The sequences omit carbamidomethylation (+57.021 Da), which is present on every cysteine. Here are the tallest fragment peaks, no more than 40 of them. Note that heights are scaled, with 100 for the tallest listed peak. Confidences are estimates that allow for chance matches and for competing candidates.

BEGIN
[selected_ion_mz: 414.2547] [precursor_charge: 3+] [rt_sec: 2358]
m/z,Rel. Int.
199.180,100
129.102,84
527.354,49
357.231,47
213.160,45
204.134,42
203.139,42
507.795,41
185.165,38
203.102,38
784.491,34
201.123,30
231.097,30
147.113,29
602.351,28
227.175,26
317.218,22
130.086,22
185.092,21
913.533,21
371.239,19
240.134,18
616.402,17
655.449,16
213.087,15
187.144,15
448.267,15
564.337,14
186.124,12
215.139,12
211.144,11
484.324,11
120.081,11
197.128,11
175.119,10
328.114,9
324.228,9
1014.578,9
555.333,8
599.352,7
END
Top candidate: ILTEEKPLLGK
Confidence in the match: very high
Modified residues: none
Formula: C57H101N13O17
Share of listed intensity explained: 66%
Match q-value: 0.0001
Protein: Coenzyme A biosynthesis bifunctional protein CoaBC (coaBC, H9UDH5)
Protein positions: 173-183
Species: Fervidobacterium pennivorans
Order not shown by the fragments: P7-L8
Peak identities:
147.11 y1 +K
204.13 y2 +G
317.22 y3 +L
527.35 y5 +PL
655.45 y6 +K
784.49 y7 +E
913.53 y8 +E
1014.58 y9 +T
507.80 y9++
564.34 y10++ +L
227.18 b2 +IL
129.10 y1-H2O
130.09 y1-NH3
186.12 y2-H2O
448.27 y8-H2O++
555.33 y10-H2O++
199.18 a2
187.14 int LT-CO
197.13 int LT-H2O
203.10 int TE-CO
211.14 int PL
213.09 int TE-H2O
215.14 int LT
231.10 int TE
324.23 int PLL

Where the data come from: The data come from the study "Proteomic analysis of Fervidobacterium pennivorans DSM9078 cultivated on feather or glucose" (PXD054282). Derived from Fervidobacterium pennivorans DSM 9078. Recorded for this sample: strain: DSM 9078; genome: CP003260. Digest: trypsin. Acquired on Orbitrap Exploris 480.